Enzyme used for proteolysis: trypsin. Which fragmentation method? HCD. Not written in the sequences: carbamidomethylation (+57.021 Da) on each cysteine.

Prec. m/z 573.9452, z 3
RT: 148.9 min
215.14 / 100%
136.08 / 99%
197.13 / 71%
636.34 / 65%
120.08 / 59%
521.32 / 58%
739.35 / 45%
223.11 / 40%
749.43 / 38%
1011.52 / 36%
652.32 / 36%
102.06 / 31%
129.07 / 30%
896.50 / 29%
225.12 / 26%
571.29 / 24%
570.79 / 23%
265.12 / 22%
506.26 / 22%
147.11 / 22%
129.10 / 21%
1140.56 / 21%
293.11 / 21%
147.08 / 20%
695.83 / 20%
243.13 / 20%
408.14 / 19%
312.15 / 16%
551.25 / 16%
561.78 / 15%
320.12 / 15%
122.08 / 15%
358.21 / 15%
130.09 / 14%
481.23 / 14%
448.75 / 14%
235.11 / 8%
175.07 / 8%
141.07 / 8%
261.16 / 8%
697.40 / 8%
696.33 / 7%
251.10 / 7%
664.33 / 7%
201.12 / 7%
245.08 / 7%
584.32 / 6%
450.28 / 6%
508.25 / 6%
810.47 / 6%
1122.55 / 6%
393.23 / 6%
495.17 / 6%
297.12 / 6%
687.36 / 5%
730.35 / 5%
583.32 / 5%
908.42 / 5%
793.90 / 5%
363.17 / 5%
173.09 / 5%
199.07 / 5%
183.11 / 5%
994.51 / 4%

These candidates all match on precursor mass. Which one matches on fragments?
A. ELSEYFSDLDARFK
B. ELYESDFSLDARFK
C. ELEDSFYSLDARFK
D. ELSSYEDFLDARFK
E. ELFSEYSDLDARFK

ELSSYEDFLDARFK, option D. The b and y ions that match come to 9 for A, 8 for B, 8 for C, 16 for D and 8 for E.

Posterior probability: 99%
What each peak is: 102.06 = a1, 120.08 = imm. F, 129.10 = y1-18, 130.09 = y1-17, 136.08 = imm. Y, 147.08 = int(SS-28), 147.11 = y1, 175.07 = int(SS), 183.11 = int(LS-18), 201.12 = int(LS), 215.14 = a2, 223.11 = int(SY-28), 225.12 = b2-18, 243.13 = b2, 245.08 = int(ED), 251.10 = int(SY), 261.16 = y4^2, 265.12 = int(YE-28), 293.11 = int(YE), 312.15 = b3-18, 408.14 = int(YED), 448.75 = y7^2, 450.28 = y3, 495.17 = int(SYED), 506.26 = y8^2, 521.32 = y4, 561.78 = y9-18^2, 570.79 = y9^2, 571.29 = y9^2+i, 636.34 = y5, 652.32 = y10^2, 695.83 = y11^2, 730.35 = y12-18^2, 739.35 = y12^2, 749.43 = y6, 896.50 = y7, 1011.52 = y8, 1122.55 = y9-18, 1140.56 = y9